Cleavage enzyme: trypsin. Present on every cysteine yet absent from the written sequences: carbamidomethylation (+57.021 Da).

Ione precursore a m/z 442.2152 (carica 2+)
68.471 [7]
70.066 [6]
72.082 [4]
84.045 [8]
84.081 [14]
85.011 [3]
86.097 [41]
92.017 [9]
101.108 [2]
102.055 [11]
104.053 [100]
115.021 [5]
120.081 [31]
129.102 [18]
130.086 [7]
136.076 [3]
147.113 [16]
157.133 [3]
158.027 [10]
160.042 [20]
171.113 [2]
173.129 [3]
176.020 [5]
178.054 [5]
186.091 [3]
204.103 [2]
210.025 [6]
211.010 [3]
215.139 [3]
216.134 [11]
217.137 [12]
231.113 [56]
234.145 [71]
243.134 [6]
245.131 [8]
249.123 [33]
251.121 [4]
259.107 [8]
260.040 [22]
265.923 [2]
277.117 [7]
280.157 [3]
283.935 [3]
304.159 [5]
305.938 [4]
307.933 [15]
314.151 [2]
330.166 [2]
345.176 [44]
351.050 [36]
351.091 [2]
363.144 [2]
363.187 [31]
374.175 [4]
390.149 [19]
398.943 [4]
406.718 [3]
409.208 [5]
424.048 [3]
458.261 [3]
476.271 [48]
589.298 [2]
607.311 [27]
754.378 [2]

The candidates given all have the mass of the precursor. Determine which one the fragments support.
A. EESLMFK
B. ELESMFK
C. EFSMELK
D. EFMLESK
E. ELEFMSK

Answer: D
Matching the b and y ions to the spectrum gives 2 for A, 3 for B, 5 for C, 8 for D and 4 for E.

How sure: firm, 99%
Identified fragments: 147.113 (y1), 234.145 (y2), 363.187 (y3), 476.271 (y4), 607.311 (y5), 304.159 (y5²⁺), 754.378 (y6), 277.117 (b2), 129.102 (y1-H2O), 130.086 (y1-NH3), 216.134 (y2-H2O), 345.176 (y3-H2O), 458.261 (y4-H2O), 589.298 (y5-H2O), 259.107 (b2-H2O), 390.149 (b3-H2O), 102.055 (a1), 249.123 (a2), 215.139 (LE-CO internal), 217.137 (ML-CO internal), 243.134 (LE internal), 245.131 (ML internal), 330.166 (LES internal), 374.175 (MLE internal), 84.045 (Imm-E-H2O), 84.081 (Imm-K-NH3), 86.097 (Imm-L/I), 101.108 (Imm-K), 104.053 (Imm-M), 120.081 (Imm-F)